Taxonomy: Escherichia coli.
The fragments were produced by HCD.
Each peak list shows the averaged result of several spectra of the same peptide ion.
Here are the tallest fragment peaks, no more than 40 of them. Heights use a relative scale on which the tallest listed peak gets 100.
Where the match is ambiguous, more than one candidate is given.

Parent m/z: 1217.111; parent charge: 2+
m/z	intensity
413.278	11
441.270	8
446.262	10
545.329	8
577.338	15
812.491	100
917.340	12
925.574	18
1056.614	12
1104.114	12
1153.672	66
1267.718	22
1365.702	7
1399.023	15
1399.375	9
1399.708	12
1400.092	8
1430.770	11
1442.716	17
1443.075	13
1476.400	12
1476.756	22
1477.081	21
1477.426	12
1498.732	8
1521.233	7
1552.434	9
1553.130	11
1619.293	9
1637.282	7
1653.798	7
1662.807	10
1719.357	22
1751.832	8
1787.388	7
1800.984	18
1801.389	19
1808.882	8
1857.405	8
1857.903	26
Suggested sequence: RDDVMGESLYNPMLPGIVADLK - 0.90
Modified residues: none
Chemical formula: C106H173N27O34S2
Species: Escherichia coli
Annotation:
- 812.491: y(8)
- 1153.672: y(11)
- 1267.718: y(12)
- 925.574: y(9)
- 577.338: y(11)++
- 1056.614: y(10)
- 1430.770: y(13)
- 446.262: y(4)
- 545.329: y(5)